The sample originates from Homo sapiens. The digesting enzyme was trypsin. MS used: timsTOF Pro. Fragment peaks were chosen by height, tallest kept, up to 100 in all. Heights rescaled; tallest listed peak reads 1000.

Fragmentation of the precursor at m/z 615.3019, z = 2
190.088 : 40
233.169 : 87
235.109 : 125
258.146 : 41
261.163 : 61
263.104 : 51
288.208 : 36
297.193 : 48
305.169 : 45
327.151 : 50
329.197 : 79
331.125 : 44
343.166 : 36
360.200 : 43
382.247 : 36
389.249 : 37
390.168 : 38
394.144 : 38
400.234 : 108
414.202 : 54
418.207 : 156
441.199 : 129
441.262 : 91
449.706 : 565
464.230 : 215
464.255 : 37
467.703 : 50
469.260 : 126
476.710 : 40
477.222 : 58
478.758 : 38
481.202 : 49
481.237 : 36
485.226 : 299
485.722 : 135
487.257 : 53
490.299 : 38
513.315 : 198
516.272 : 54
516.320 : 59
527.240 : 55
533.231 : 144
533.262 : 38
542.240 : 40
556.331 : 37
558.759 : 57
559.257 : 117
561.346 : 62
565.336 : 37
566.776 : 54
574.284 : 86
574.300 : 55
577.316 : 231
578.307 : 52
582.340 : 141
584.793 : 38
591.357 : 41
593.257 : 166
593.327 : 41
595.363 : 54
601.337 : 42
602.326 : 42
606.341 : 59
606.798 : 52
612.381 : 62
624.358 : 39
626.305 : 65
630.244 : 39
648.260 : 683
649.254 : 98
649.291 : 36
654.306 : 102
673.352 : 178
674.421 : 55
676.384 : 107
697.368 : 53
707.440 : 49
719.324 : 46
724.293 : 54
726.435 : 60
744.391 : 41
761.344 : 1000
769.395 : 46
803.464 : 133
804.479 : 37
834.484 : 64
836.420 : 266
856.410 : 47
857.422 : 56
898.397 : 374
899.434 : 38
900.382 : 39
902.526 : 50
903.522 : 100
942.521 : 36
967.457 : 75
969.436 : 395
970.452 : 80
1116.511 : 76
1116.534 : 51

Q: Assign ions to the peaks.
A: 418.207 [y3 +NER], 533.231 [y4 +D], 648.260 [y5 +D], 761.344 [y6 +L], 898.397 [y7 +H], 449.706 [y7++], 969.436 [y8 +A], 485.226 [y8++], 1116.511 [y9 +F], 558.759 [y9++], 261.163 [b2 +LF], 469.260 [b4 +AH], 582.340 [b5 +L], 697.368 [b6 +D], 630.244 [y5-H2O], 441.199 [y7-NH3++], 476.710 [y8-NH3++], 233.169 [a2], 441.262 [a4]

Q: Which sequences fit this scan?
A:
1) LFAHLDDNER (0.99)